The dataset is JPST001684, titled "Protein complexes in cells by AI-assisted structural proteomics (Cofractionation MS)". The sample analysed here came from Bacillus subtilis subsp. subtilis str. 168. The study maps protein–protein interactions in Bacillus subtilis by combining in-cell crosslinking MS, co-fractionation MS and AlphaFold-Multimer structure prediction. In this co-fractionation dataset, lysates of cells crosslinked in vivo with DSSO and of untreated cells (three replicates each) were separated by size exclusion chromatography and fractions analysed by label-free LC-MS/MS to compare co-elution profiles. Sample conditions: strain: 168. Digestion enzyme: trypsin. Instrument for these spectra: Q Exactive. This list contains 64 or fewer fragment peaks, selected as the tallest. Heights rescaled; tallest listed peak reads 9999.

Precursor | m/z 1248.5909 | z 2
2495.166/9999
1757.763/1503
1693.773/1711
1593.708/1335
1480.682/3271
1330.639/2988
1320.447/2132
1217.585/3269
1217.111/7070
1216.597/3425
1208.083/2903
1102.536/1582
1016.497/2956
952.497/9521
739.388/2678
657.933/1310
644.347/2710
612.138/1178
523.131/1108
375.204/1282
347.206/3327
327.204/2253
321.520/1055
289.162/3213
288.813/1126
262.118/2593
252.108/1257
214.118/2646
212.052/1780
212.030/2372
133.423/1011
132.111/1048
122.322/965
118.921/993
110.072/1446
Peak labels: y(3) +GGR at 289.162, y(7) at 644.347, y(10) +PM(ox)Q at 1016.497, b(3) +GFG at 262.118, b(4) +I at 375.204, b(7) +LNH at 739.388, b(10) +TFD at 1102.536, b(13) +SYQ at 1480.682, y(10)-CH4SO at 952.497, a(4) at 347.206, p-CH4SO++ at 1216.597, internal-VGG at 214.118, imm H at 110.072
Sequence: GFGILNHTFDSYQPM(ox)QAGQVGGR
Match confidence: probable, 90%
Other possibilities: none found
Mods: oxidation on M15 | Elemental formula: C109H162N32O34S | Precursor error: +0.8 ppm | Bonds covered: 7 of 22 | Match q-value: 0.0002 | Protein match: Large ribosomal subunit assembly factor BipA (bipA, O07631) | Organism: Bacillus subtilis